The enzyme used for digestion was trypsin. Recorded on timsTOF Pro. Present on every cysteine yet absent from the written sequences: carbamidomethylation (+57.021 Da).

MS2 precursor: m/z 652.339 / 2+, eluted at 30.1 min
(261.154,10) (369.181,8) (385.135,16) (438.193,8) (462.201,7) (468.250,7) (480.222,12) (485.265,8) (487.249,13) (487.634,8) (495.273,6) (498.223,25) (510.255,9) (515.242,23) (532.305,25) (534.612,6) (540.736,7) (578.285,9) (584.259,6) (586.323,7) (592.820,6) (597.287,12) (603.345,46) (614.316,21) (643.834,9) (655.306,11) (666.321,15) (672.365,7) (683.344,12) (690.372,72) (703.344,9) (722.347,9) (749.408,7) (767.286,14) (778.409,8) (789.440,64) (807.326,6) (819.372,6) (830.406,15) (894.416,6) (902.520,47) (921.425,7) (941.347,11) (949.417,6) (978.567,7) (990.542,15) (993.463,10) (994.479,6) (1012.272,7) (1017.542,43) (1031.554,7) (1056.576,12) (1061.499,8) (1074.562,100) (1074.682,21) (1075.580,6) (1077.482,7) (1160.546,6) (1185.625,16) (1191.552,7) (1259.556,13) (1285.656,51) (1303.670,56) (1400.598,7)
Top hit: TQGDLVSAGTINK (0.99)
PTMs: none | Elemental formula: C54H94N16O21 | Cleavages seen: 8 of 12 | Precursor neutral mass: 1302.663 Da
Ions assigned: [(261.154, "y2"), (385.135, "b4-17"), (487.249, "a5"), (498.223, "b5-17"), (515.242, "b5"), (532.305, "y5"), (586.323, "y6-17"), (592.820, "y12-18^2"), (597.287, "b6-17"), (603.345, "y6"), (614.316, "b6"), (643.834, "p-17^2"), (672.365, "y7-18"), (690.372, "y7"), (789.440, "y8"), (902.520, "y9"), (1017.542, "y10"), (1056.576, "y11-18"), (1074.562, "y11"), (1303.670, "p")]